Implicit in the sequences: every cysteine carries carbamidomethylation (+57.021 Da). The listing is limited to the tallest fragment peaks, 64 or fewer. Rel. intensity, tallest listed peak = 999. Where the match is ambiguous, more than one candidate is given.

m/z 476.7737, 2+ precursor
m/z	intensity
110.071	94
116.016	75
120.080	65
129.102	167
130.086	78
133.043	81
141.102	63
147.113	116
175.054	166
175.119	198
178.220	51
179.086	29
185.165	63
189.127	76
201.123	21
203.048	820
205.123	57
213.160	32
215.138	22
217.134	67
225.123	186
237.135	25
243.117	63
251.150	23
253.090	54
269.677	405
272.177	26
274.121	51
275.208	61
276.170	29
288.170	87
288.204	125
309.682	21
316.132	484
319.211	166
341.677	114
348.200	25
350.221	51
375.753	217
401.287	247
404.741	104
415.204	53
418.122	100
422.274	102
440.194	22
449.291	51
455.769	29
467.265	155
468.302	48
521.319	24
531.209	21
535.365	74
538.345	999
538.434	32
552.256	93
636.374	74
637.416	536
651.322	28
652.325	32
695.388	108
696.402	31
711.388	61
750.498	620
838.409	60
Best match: [Acetyl]-CLVHILR [0.90]
PTMs: acetylation on the N-terminus; Molecular formula: C42H73N13O10S; Monoisotopic mass: 951.5324 Da; Error: +0.5 ppm; Matched intensity: 67%; Residues whose order the peaks leave open: none
Assigned peaks:
mz,ion
175.119,y1+
288.204,y2+
401.287,y3+
538.345,y4+
269.677,y4++
637.416,y5+
319.211,y5++
750.498,y6+
375.753,y6++
203.048,b1+
316.132,b2+
415.204,b3+
552.256,b4+
521.319,y4-NH3+
175.054,a1+
185.165,LV-CO internal
213.160,LV internal
237.135,VH internal
251.150,HI internal
350.221,LVH internal
110.071,immonium H
133.043,immonium C(cam)

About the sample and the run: Mass spectrometer Orbitrap Fusion ETD, fragmentation HCD. The peptides are synthetic standards.